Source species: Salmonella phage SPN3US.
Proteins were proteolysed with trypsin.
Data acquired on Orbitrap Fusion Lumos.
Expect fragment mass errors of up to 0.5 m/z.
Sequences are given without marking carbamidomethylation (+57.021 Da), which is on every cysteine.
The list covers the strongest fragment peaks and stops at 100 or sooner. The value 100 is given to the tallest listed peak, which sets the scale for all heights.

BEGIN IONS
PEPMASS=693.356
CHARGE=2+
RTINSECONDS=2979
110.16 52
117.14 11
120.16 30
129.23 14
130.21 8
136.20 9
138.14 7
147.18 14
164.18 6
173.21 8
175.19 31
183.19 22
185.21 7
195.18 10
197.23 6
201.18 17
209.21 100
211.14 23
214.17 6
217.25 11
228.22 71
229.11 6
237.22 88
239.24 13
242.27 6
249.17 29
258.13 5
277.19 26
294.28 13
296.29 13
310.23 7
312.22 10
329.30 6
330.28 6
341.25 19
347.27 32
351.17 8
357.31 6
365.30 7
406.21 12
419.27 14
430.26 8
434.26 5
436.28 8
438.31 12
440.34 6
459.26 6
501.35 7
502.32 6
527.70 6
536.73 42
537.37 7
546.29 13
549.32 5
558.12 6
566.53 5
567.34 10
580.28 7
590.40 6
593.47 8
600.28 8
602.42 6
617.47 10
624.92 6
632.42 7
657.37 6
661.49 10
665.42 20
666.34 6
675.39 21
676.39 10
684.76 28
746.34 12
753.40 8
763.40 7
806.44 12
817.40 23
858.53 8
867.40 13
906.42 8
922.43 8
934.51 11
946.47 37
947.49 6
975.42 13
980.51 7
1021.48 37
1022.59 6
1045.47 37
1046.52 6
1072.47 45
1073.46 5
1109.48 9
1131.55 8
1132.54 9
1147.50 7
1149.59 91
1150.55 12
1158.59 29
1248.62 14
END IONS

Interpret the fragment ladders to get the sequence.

Neutral precursor mass: 1384.697 Da, from m/z 693.356 at charge 2+.

The y-ion series, read from the C-terminus, with a start of 19.018 (water plus a proton):
y1 175.19: +156.17 = R
y2 312.22: +137.03 = H
y3 459.26: +147.04 = F
y4 546.29: +87.03 = S
y6 806.44: +260.15 = a gap that fits E + M, or F + L/I, or L/I + M(+15.99), or P + Y (order open)
y7 934.51: +128.07 = K/Q
y8 1021.48: +86.97 = S
y9 1149.59: +128.11 = K/Q
y10 1248.62: +99.03 = V
Gap between the last y ion and the whole peptide (MH+): 137.08 = H

b series, N-terminal end first, starting from the mass of a proton (1.007):
b2 237.22: +236.21 = a gap that fits H + V (order open)
b3 365.30: +128.08 = K/Q
b5 580.28: +214.98 = a gap that fits K/Q + S, or N + T (order open)

From these steps alone: HV(K/Q)S(K/Q)[gap 260.15]SFHR.

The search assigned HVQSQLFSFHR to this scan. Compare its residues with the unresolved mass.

LF weighs 260.152, for the gap of 260.15.
The peptide's calculated mass is 1384.700 Da.

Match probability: 99%
Peak labels: {"120.16": "imm(F)", "175.19": "y1", "209.21": "a2", "237.22": "b2", "312.22": "y2", "365.30": "b3", "434.26": "b4-H2O", "459.26": "y3", "546.29": "y4", "580.28": "b5", "624.92": "y10++", "665.42": "a6", "675.39": "b6-H2O or y5-H2O", "806.44": "y6", "934.51": "y7", "1021.48": "y8", "1022.59": "y8 13C", "1131.55": "y9-H2O", "1132.54": "y9-NH3", "1149.59": "y9", "1150.55": "y9 13C", "1248.62": "y10"}